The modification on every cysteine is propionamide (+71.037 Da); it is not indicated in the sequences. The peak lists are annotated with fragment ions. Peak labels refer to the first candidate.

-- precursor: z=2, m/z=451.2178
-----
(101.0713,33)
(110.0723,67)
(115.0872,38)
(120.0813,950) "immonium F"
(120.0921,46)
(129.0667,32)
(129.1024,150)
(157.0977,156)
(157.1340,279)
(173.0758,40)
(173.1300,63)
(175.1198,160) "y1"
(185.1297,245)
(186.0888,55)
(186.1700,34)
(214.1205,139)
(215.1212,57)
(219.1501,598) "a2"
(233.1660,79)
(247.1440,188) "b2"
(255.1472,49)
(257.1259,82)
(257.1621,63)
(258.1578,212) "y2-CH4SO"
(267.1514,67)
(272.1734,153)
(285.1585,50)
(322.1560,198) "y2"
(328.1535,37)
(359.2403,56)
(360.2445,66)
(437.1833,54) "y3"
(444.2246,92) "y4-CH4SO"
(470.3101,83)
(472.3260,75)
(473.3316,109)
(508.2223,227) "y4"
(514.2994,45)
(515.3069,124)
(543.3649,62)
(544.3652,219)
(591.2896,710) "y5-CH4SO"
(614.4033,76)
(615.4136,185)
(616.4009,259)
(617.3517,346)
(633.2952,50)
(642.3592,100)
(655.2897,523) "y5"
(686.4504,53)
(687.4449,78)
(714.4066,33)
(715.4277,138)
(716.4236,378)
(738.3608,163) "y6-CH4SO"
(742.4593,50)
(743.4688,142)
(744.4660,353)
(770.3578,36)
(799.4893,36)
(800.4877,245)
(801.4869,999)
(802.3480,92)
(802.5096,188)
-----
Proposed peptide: VFFADM(ox)R (prob. 0.99)
Modified residues: oxidation on M6; Calculated mass: 900.4164 Da; Precursor error: +5.2 ppm; Bond coverage: 5 of 6; Precursor neutral mass: 900.421 Da; Order not fixed by the main ion series: V1-F2

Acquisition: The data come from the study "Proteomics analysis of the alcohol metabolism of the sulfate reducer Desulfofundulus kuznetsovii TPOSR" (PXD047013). The specimen is from Desulfofundulus sp. TPOSR. Recorded for this sample: strain: TPOSR (DSM 110707); genome: GCF_011393055.1; material: cells; treatment: lactate (20 mM) as electron donor; time: mid-exponential phase. The digest was prepared with trypsin. The instrument was Orbitrap Exploris 480, and the fragmentation method was HCD.